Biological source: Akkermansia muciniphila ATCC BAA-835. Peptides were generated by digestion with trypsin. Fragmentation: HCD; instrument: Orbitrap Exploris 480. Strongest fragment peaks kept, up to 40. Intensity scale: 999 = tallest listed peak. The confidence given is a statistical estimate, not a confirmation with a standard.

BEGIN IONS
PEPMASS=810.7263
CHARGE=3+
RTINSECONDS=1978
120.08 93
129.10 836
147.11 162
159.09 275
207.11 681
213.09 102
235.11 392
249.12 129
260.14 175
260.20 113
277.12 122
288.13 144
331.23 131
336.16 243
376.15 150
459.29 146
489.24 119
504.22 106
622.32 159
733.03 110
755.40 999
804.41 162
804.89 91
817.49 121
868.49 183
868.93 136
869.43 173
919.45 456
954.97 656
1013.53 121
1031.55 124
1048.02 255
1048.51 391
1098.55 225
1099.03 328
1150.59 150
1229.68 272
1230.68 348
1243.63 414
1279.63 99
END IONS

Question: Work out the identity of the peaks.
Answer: 147.11 y1, 260.20 y2, 331.23 y3, 1013.53 y9, 1150.59 y10, 1279.63 y11, 804.41 y14²⁺, 868.93 y15²⁺, 919.45 y16²⁺, 954.97 y17²⁺, 1048.02 y18²⁺, 235.11 b2, 336.16 b3, 129.10 y1-H2O, 504.22 b4-H2O, 207.11 a2, 249.12 int. FT, 260.14 int. TW-CO, 288.13 int. TW, 120.08 F immonium, 159.09 W immonium, 869.43 y15²⁺ isotope, 1048.51 y18²⁺ isotope

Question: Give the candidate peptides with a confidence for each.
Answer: SFTWATEAEKEHADFYSVALK 99%
Probable co-eluting peptide: EFTPDYLPESPIGR (2+, m/z 810.90): 277.12 b2, 755.40 y7, 868.49 y8, 1031.55 y9, 1243.63 y11